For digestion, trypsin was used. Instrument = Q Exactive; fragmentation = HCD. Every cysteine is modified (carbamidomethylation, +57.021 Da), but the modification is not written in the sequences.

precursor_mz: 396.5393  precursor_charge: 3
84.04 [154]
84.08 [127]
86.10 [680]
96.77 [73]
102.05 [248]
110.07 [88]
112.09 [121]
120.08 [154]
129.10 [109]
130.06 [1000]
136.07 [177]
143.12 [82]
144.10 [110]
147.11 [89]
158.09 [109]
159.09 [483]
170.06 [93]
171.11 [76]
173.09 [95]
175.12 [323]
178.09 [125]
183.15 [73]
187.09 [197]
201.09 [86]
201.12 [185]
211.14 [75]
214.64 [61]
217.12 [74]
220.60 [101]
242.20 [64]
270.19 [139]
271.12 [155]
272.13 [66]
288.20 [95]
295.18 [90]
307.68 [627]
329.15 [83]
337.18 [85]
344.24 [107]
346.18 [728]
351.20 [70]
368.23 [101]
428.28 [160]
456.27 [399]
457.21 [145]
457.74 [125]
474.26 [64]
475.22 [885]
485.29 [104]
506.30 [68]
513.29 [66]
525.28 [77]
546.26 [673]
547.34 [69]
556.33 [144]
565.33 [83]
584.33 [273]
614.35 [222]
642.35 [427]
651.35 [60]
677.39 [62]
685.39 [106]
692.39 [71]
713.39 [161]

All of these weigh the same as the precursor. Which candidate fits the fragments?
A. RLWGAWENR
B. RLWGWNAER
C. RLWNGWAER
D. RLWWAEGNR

D, namely RLWWAEGNR. b and y ion matches: 5 for A, 4 for B, 3 for C and 8 for D.

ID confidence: near certain, 99%
What each peak is:
ion	m/z
y1	175.12
y3	346.18
y4	475.22
y5	546.26
b2	270.19
b3	456.27
b4	642.35
b5	713.39
y1-17	158.09
y2-17	272.13
y3-17	329.15
y4-18	457.21
a2	242.20
a3	428.28
a4	614.35
a5	685.39
internal AE-28	173.09
internal AE	201.09
imm E-18	84.04
imm L/I	86.10
imm E	102.05
imm R-17	112.09
imm W	159.09